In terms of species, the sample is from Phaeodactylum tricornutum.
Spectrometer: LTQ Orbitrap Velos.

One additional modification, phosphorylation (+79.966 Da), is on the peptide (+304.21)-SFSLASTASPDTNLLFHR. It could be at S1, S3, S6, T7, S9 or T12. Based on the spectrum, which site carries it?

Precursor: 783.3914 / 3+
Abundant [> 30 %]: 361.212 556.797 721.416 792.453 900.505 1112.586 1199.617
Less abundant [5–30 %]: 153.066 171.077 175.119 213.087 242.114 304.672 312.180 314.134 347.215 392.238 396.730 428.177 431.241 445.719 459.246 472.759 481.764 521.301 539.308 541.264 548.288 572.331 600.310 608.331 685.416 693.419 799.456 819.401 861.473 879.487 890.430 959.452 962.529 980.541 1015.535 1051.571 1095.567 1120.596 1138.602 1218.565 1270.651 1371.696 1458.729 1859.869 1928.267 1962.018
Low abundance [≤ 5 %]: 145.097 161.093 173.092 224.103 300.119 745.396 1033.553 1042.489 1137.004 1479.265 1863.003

S3 is the modified position, so the peptide reads (+304.21)-SFS(+79.97)LASTASPDTNLLFHR. S3 accounts for b_1 at 392.238 and b_2 at 539.308, which S1 cannot do. Compatible with b_4 at 819.401, b_5 at 890.430 and y_13 at 1458.729: S3. Not compatible: S6. The observation of b_4 at 819.401, b_5 at 890.430 and y_12 at 1371.696 is consistent with S3 and inconsistent with T7.

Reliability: 0.90
Runners-up: (+304.21)-S(+79.97)FSLASTASPDTNLLFHR [0.05]
Fragment assignments (first sequence): 175.119 [y_1], 312.180 [y_2], 459.246 [y_3], 572.331 [y_4], 685.416 [y_5], 799.456 [y_6], 900.505 [y_7], 1015.535 [y_8], 1112.586 [y_9], 556.797 [y_9^2+], 1199.617 [y_10], 600.310 [y_10^2+], 1270.651 [y_11], 1371.696 [y_12], 1458.729 [y_13], 392.238 [b_1], 539.308 [b_2], 819.401 [b_4], 890.430 [b_5], 1095.567 [y_9-NH3], 548.288 [y_9-NH3^2+], 521.301 [b_2-H2O], 608.331 [b_3-H3PO4], 721.416 [b_4-H3PO4], 792.453 [b_5-H3PO4], 879.487 [b_6-H3PO4], 959.452 [b_6-H2O], 980.541 [b_7-H3PO4], 1051.571 [b_8-H3PO4], 1138.602 [b_9-H3PO4], 1218.565 [b_9-H2O], 145.097 [int. TA-CO], 173.092 [int. TA], 213.087 [int. PD], 300.119 [int. SPD], 314.134 [int. PDT], 428.177 [int. PDTN], 541.264 [int. PDTNL]